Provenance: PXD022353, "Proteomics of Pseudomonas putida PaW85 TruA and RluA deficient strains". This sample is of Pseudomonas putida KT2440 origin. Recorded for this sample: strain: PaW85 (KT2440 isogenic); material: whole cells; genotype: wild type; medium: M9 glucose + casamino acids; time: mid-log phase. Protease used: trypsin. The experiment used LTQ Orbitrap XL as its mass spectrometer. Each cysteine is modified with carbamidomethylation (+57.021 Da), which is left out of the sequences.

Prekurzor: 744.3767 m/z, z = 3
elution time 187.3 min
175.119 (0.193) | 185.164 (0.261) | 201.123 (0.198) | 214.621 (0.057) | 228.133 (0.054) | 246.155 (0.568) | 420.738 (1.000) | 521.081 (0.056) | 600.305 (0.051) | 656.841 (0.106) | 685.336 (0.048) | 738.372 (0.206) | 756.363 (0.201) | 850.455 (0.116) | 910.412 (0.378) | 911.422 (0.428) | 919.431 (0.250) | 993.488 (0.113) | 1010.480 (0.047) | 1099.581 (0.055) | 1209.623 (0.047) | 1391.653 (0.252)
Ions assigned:
175.119: y1
214.621: b3²⁺
246.155: y2
420.738: b7²⁺
600.305: b10²⁺
656.841: b11²⁺
685.336: y5
738.372: b12²⁺
756.363: y6
919.431: y7
993.488: b16²⁺
1391.653: y11
Proposed peptides:
#1 RRDILADEETLYAFYEAR: highly likely, 90%
PTMs: none; Calculated mass: 2230.1018 Da; Mass error: +2.9 ppm; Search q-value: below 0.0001; Precursor neutral mass: 2230.108 Da